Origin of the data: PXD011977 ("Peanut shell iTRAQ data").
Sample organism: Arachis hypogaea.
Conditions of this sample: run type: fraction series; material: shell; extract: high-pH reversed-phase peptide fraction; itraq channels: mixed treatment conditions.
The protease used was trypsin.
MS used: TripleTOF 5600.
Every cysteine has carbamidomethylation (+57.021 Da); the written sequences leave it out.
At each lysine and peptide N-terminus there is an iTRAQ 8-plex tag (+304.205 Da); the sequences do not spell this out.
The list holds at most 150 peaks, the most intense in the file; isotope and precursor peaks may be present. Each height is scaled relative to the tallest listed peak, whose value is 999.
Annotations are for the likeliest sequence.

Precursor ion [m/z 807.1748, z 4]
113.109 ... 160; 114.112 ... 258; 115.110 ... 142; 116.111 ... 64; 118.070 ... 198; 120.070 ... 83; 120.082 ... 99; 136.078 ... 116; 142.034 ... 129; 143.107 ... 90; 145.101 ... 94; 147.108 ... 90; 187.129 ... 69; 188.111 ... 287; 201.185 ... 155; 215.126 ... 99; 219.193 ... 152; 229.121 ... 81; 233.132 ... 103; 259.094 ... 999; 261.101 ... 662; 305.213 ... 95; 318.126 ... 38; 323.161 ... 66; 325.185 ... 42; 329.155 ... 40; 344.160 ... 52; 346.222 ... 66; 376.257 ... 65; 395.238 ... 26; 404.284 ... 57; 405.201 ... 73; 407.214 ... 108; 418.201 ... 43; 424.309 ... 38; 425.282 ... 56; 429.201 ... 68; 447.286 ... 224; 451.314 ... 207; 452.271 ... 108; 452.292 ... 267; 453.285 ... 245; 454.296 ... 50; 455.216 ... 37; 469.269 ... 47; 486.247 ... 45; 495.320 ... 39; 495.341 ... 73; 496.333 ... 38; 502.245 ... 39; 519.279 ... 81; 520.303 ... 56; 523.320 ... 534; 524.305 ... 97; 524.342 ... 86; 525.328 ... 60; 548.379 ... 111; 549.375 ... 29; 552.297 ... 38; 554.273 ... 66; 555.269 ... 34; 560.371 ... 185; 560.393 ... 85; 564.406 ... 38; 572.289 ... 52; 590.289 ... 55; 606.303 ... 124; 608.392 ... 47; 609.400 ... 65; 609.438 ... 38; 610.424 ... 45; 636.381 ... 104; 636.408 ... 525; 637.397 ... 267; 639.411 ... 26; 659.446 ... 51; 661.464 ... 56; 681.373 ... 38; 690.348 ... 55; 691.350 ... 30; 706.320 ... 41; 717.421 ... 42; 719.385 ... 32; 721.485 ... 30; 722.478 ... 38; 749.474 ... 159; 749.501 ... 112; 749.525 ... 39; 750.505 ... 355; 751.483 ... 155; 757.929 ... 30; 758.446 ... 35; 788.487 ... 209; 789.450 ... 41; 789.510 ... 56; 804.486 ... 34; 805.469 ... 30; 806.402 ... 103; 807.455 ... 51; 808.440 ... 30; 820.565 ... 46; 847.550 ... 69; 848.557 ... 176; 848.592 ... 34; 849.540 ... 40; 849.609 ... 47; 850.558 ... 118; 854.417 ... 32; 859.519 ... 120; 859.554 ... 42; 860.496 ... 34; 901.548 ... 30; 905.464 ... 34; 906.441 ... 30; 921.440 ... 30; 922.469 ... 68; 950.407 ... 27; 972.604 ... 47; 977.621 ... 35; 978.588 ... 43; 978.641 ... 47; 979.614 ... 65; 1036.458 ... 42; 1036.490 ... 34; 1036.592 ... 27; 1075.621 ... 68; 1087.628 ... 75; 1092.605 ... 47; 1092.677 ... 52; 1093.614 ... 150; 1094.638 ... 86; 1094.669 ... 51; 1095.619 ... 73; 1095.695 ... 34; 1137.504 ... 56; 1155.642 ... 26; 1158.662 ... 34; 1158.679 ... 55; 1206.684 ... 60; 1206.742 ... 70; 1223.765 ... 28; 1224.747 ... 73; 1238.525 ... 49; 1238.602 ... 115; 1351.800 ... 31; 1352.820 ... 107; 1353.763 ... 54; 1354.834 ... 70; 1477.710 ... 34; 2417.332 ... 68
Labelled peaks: y5 606.303 | y6 719.385 | y8 921.440 | y9 1036.458 | y10 1137.504 | b1 376.257 | b2 447.286 | b3 560.371 | b4 659.446 | b5 788.487 | b6 859.519 | b7 972.604 | b8 1087.628 | b9 1158.679 | y4-NH3 502.245 | y14-H2O 1477.710 | tag ion 305.213 | reporter 113.109 | reporter 114.112 | reporter 115.110 | reporter 116.111
Proposed sequence: AAIVEAIDAMAELGAGTVTTDDSLSGTWR
Reliability: strong
Modified residues: only the fixed ones
Molecular formula: C131[13C]7H225N36[15N]O49S
Precursor error: +16.2 ppm
Intensity explained: 15%
Backbone bonds with an ion: 14 of 28
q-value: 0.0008
Measured neutral mass: 3224.670 Da
Order not fixed by the main ion series: M10-T19, D22-S23, S25-R29